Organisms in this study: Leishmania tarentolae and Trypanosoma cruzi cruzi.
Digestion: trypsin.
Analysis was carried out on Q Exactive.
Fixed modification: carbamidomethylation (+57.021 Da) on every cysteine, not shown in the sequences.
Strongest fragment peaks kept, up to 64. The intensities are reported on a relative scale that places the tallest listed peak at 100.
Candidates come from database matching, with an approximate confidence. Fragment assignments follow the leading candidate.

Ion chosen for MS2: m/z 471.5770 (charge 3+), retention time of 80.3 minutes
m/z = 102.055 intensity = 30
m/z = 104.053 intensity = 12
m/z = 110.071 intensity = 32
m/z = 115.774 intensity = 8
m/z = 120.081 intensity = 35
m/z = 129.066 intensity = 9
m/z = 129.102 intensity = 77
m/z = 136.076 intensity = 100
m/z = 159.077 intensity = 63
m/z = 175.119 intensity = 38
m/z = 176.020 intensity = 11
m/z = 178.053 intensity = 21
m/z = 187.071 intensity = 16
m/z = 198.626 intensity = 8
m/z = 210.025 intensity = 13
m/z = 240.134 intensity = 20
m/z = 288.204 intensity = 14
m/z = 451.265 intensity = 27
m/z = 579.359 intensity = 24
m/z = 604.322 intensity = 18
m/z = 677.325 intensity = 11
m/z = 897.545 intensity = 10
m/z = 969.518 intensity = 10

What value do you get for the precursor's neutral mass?
1411.709 Da, i.e. (m/z − 1.00728) × 3.

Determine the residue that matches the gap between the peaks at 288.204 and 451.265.
Spacing 163.061 -> tyrosine (Y), residue mass 163.063.

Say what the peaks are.
102.055: immonium E
120.081: immonium F
136.076: immonium Y
159.077: a2
175.119: y1
187.071: b2
288.204: y2
451.265: y3
579.359: y4
969.518: y7

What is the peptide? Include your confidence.
DAEKNFEKYIR
Confidence: high, 99%

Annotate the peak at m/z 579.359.
m/z 579.359 is identified as y4, representing the last 4 residues (KYIR), charge 1+.

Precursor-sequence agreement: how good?
theoretical_mz=471.5771; error=-0.3 ppm.

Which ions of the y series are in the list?
y1, y2, y3, y4 and y7.

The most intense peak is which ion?
For m/z 136.076, the assignment is immonium Y: the immonium ion of tyrosine.